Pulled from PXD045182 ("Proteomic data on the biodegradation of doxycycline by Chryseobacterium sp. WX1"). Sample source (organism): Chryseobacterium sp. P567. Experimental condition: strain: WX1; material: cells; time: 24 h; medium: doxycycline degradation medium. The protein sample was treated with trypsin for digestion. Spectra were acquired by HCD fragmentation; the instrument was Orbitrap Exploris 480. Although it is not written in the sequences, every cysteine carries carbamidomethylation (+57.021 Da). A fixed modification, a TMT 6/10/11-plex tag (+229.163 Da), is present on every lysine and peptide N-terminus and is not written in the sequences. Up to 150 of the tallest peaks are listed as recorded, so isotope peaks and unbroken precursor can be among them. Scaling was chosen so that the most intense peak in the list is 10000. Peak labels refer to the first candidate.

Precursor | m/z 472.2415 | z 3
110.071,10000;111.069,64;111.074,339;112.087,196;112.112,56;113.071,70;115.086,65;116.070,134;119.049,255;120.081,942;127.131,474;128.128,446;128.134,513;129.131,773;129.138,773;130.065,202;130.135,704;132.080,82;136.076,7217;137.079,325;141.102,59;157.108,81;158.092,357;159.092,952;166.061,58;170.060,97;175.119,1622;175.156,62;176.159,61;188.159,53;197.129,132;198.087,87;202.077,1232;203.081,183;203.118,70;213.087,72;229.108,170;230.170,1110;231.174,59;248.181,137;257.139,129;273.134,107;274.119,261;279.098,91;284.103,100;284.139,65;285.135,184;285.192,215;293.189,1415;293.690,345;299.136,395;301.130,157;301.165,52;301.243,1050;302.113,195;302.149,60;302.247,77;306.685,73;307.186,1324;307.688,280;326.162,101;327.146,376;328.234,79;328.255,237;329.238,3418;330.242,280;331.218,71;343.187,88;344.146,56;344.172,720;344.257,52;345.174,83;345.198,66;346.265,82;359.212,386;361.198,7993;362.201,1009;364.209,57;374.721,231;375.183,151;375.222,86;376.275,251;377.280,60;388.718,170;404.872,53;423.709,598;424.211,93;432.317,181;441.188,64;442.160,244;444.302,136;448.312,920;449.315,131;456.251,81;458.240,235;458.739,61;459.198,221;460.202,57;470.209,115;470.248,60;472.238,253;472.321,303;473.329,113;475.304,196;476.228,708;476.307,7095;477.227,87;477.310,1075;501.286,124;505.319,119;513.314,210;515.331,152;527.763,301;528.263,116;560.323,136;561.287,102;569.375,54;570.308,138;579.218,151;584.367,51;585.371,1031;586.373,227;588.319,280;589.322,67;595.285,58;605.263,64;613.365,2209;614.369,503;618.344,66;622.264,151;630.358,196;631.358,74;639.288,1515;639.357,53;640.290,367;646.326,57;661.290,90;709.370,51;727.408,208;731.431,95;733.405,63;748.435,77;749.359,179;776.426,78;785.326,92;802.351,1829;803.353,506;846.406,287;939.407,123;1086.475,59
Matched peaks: 110.071 = Imm-H; 111.074 = Imm-H iso1; 112.087 = Imm-R-NH3; 120.081 = Imm-F; 127.131 = reporter ion; 128.128 = reporter ion; 128.134 = reporter ion; 129.131 = reporter ion; 129.138 = reporter ion; 130.135 = reporter ion; 136.076 = Imm-Y; 137.079 = Imm-Y iso1; 157.108 = y1-H2O; 158.092 = y1-NH3; 159.092 = Imm-W; 175.119 = y1; 230.170 = tag ion; 231.174 = tag ion iso1; 257.139 = int. FH-CO; 273.134 = int. HY-CO; 274.119 = int. DW-CO; 279.098 = int. YD; 285.135 = int. FH; 301.130 = int. HY; 301.243 = a1; 302.113 = int. DW; 302.247 = a1 iso1; 307.186 = b3²⁺; 307.688 = b3²⁺ iso1; 329.238 = b1; 330.242 = b1 iso1; 343.187 = y2-H2O; 344.172 = y2-NH3; 345.174 = y2-NH3 iso1; 361.198 = y2; 362.201 = y2 iso1; 388.718 = b4²⁺; 442.160 = int. YYD; 448.312 = a2; 449.315 = a2 iso1; 459.198 = y3-NH3; 460.202 = y3-NH3 iso1; 470.209 = y6²⁺; 470.248 = b5²⁺; 472.238 = precursor³⁺; 476.228 = y3; 476.307 = b2; 477.227 = y3 iso1; 477.310 = b2 iso1; 527.763 = b6²⁺; 528.263 = b6²⁺ iso1; 579.218 = int. HYYD; 585.371 = a3; 586.373 = a3 iso1; 613.365 = b3; 614.369 = b3 iso1; 622.264 = y4-NH3; 639.288 = y4; 640.290 = y4 iso1; 748.435 = a4; 776.426 = b4; 785.326 = y5-NH3; 802.351 = y5; 803.353 = y5 iso1; 939.407 = y6; 1086.475 = y7
Possible identities:
1) VFHYYDWR 99%
Molecular formula: C67[13C]4H92N15[15N]O15 | Precursor error: -0.4 ppm | Explained intensity: 83% | Backbone bonds with an ion: 7 of 7